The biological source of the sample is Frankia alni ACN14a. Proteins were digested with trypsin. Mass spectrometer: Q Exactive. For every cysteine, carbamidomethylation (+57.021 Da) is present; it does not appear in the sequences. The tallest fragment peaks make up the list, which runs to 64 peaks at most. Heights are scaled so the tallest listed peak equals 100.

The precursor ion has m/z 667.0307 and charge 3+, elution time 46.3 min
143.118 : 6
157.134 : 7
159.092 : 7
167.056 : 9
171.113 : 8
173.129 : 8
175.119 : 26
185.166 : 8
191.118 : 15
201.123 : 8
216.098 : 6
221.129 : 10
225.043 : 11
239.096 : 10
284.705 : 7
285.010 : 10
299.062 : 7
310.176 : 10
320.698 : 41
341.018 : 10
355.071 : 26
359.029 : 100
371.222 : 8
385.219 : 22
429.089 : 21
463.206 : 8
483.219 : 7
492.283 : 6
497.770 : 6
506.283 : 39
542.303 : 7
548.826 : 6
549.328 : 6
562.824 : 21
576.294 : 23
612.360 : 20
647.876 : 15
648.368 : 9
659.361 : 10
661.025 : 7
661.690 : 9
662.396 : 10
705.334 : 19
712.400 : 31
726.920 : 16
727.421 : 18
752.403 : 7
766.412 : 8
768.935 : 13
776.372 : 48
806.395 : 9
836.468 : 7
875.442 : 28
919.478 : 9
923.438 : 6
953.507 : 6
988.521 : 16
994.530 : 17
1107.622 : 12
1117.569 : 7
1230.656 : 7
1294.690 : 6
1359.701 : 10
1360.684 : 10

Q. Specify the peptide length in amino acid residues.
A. Its length is 16 residues.

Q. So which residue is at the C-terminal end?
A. Arginine, i.e. R.

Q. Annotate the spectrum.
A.
- 175.119: y1+ +R
- 463.206: y3+ +CQ
- 576.294: y4+ +L
- 705.334: y5+ +E
- 776.372: y6+ +A
- 875.442: y7+ +V
- 988.521: y8+ +L
- 1117.569: y9+ +E
- 1230.656: y10+ +L
- 1359.701: y11+ +E
- 320.698: b5++
- 385.219: b6++ +E
- 506.283: b8++ +LE
- 562.824: b9++ +L
- 612.360: b10++ +V
- 647.876: b11++ +A
- 712.400: b12++ +E
- 768.935: b13++ +L
- 752.403: b6-NH3+
- 994.530: b8-NH3+
- 497.770: b8-NH3++
- 1107.622: b9-NH3+
- 185.166: a2+
- 661.025: p-H2O+++
- 143.118: int(VA-CO)
- 171.113: int(VA)

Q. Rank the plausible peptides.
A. VLRRDELELVAELCQR, probability 99%

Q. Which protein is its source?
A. Transaminase (FRAAL6066, Q0RCY4), residues 185 to 200.